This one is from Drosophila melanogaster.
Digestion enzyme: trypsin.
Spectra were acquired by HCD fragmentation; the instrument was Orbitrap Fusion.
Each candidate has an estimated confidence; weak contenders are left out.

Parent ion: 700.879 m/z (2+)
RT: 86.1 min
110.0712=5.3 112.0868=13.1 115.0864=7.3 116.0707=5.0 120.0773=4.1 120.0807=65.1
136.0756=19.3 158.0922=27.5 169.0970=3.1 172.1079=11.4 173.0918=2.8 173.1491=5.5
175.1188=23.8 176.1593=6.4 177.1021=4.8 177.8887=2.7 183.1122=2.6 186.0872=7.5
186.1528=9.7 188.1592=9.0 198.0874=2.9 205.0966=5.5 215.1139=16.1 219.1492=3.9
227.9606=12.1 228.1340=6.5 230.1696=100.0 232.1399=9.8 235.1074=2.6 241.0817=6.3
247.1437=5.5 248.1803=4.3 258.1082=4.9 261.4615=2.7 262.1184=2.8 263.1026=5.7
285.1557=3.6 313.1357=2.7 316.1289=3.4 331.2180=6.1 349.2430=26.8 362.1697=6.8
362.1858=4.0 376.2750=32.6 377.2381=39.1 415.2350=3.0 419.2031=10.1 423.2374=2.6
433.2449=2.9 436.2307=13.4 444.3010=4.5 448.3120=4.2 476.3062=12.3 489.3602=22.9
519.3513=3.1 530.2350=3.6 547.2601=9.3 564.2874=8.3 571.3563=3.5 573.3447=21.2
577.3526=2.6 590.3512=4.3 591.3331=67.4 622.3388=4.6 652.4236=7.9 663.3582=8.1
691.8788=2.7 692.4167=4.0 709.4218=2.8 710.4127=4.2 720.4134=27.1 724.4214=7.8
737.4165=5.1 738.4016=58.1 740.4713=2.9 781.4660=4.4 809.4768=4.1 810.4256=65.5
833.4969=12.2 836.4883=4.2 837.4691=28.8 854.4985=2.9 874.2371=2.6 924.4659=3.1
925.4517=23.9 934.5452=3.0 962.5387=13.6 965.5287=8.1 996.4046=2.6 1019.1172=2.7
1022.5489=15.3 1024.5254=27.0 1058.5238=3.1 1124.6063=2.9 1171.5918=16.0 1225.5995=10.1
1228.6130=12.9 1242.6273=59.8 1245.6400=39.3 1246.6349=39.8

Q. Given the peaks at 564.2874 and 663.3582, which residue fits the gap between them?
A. The peaks are 99.0708 apart, matching valine (V) with residue mass 99.0684.

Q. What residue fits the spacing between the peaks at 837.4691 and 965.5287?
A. The spacing of 128.0596 matches glutamine (Q), whose residue mass is 128.0586.

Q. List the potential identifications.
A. [+229.1629]-FVN[+0.9840]FVQGFGR [0.99]

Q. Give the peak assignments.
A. immonium R-NH3 (112.0868), immonium F (120.0807), y1-NH3 (158.0922), y1 (175.1188), internal GF-CO (177.1021), internal QG (186.0872), internal GF (205.0966), y2-NH3 (215.1139), internal FV-CO (219.1492), internal VQ (228.1340), cleaved tag (230.1696), y2 (232.1399), internal N[+0.9840]F-CO (235.1074), internal FV (247.1437), internal GFG (262.1184), internal N[+0.9840]F (263.1026), internal VQG (285.1557), a1 (349.2430), internal VN[+0.9840]F (362.1697), y3-NH3 (362.1858), b1 (377.2381), y4-NH3 (419.2031), y4 (436.2307), a2 (448.3120), b2 (476.3062), y5-NH3 (547.2601), y5 (564.2874), b3 (591.3331), y6 (663.3582), parent-H2O++ (691.8788), b4 (738.4016), a5 (809.4768), y7 (810.4256), b5 (837.4691), y8 (925.4517), b6 (965.5287), b7 (1022.5489), y9 (1024.5254)

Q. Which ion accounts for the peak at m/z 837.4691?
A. Identity of m/z 837.4691: b5 - the first 5 residues (FVNFV), charge 1+.